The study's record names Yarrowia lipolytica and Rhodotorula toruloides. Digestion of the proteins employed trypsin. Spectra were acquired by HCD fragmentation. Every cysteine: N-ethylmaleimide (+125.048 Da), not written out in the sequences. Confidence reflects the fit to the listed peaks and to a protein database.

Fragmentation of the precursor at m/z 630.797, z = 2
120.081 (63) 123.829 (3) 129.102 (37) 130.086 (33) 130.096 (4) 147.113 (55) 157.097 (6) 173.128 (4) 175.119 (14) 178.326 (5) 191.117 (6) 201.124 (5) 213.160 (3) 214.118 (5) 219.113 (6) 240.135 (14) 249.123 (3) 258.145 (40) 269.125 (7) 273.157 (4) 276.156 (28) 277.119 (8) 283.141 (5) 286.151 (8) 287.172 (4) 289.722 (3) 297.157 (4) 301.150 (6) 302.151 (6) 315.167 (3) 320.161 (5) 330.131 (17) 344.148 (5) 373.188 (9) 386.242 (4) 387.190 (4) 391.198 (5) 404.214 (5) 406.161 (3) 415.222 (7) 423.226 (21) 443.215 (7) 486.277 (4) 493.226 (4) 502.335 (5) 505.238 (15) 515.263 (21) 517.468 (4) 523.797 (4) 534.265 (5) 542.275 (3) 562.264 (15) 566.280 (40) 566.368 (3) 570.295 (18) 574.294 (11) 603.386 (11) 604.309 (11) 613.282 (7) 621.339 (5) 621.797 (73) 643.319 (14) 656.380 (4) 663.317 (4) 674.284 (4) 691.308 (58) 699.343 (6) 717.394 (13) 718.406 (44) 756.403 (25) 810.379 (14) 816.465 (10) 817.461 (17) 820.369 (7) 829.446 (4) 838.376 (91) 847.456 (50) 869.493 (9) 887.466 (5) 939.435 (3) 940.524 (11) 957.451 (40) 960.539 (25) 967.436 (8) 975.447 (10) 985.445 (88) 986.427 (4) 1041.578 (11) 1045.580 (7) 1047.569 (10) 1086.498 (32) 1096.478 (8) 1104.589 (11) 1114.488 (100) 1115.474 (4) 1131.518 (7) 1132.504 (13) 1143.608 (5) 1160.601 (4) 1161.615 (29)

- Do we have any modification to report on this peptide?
  No modification to report.

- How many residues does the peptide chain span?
  9 amino acid residues.

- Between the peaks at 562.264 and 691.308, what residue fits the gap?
  Taking the difference yields 129.044, in agreement with glutamate (E), residue mass 129.043.

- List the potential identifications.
  ERFEEFFEK
Conf.: 99%

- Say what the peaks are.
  {"120.081": "Imm-F", "129.102": "y1-H2O", "130.086": "y1-NH3", "147.113": "y1", "249.123": "internal-FE-CO", "258.145": "y2-H2O", "269.125": "b2-NH3", "276.156": "y2", "277.119": "internal-FE", "286.151": "b2", "406.161": "internal-FEE", "423.226": "y3", "493.226": "b7++", "534.265": "a4", "562.264": "b4", "566.280": "y8++", "570.295": "y4", "621.797": "precursor-H2O++", "663.317": "a5", "674.284": "b5-NH3", "691.308": "b5", "699.343": "y5", "810.379": "a6", "820.369": "b6-H2O", "838.376": "b6", "957.451": "a7", "967.436": "b7-H2O", "975.447": "y7", "985.445": "b7", "1086.498": "a8", "1096.478": "b8-H2O", "1114.488": "b8"}

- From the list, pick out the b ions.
  b2, b4, b5, b6, b7 and b8.

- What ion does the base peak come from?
  m/z 1114.488 is due to b8, that is, the first 8 residues (ERFEEFFE), charge 1+.